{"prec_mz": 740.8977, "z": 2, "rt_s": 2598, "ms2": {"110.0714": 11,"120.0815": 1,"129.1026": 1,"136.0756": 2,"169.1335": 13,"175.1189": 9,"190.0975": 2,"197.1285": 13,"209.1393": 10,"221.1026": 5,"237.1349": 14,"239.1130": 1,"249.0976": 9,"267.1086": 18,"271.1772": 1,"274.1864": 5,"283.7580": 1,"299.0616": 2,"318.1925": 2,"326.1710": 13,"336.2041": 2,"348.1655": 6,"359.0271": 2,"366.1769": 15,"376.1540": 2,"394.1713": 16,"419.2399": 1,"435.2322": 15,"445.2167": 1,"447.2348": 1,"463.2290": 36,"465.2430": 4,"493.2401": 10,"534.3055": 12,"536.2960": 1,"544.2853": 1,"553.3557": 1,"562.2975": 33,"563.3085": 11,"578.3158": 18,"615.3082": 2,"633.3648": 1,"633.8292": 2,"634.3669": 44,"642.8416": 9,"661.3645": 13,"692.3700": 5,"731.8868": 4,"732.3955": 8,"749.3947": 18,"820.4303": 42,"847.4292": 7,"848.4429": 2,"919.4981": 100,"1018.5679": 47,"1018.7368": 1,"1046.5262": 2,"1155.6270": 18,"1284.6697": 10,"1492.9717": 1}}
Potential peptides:
* PVEHVVADAGAFLR | confident
Calculated monoisotopic mass: 1479.7834 Da; Precursor mass error: -1.7 ppm; Matched intensity: 88%; Source protein: RNA-binding protein NOB1 (NOB1, Q9ULX3); Protein positions: 3-16; Order not fixed by the main ion series: A9-A11, F12-L13
Marked peaks: {"immonium H": 110.0714, "immonium F": 120.0815, "a2": 169.1335, "y1": 175.1189, "b2": 197.1285, "int HV-CO": 209.1393, "int HV": 237.1349, "int EH-CO": 239.1130, "int EH-H2O": 249.0976, "int EH": 267.1086, "y2-NH3": 271.1772, "b3": 326.1710, "int HVV": 336.2041, "int VEH-H2O": 348.1655, "int VEH": 366.1769, "a4": 435.2322, "b4-H2O": 445.2167, "b4": 463.2290, "int VEHV": 465.2430, "a5": 534.3055, "b5-H2O": 544.2853, "b5": 562.2975, "y11^2+": 578.3158, "y12-H2O^2+": 633.8292, "y6": 634.3669, "y12^2+": 642.8416, "b6": 661.3645, "y13^2+": 692.3700, "precursor-H2O^2+": 731.8868, "y7": 749.3947, "y8": 820.4303, "b8": 847.4292, "y9": 919.4981, "y10": 1018.5679, "b11": 1046.5262, "y11": 1155.6270, "y12": 1284.6697}

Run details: This sample is of Homo sapiens origin. Fragment ions were generated by HCD.